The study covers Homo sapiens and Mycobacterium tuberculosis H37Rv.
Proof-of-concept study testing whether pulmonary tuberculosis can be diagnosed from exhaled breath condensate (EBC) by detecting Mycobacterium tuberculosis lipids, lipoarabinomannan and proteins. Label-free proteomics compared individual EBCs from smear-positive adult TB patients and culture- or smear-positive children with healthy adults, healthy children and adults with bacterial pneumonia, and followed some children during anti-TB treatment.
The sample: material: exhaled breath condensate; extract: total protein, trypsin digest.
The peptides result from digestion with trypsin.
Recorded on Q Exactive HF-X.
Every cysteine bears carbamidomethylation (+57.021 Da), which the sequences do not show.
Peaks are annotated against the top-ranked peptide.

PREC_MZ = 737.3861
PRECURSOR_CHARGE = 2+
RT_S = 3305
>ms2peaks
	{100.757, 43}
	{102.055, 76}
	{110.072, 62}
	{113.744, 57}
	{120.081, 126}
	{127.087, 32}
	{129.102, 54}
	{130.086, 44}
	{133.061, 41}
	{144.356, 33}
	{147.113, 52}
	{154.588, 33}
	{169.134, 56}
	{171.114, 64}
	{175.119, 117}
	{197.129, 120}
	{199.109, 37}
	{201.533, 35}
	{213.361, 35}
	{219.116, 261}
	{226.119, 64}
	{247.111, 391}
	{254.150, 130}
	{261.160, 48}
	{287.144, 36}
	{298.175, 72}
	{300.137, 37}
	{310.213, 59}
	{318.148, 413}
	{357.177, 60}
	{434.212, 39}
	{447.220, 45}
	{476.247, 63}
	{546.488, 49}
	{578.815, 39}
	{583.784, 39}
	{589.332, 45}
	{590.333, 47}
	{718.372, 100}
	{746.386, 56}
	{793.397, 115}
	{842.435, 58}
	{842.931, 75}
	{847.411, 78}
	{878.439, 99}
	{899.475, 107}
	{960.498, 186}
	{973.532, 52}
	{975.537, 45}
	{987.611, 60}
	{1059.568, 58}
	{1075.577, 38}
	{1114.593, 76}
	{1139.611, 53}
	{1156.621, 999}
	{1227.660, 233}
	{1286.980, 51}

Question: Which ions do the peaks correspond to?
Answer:
y1 +R 175.119
y4 +ATE 476.247
y5 +I 589.332
y6 +E 718.372
y7 +E 847.411
y8 +L 960.498
y9 +V 1059.568
y10 +P 1156.621
y10²⁺ 578.815
y11 +A 1227.660
b2 +M(+15.99)V 247.111
b3 +A 318.148
b3-CH4SO 254.150
b3-H2O 300.137
a2 219.116
internal-PV-CO 169.134
internal-VA 171.114
internal-PV 197.129
internal-PVL 310.213
imm. E 102.055

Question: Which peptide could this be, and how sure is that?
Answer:
#1 M(+15.99)VAPVLEEIATER	0.99

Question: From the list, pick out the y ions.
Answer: y1, y4, y5, y6, y7, y8, y9, y10 and y11.

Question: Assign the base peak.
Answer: m/z 1156.621 represents y10, namely the last 10 residues (PVLEEIATER), charge 1+.

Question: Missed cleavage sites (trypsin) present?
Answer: No, none.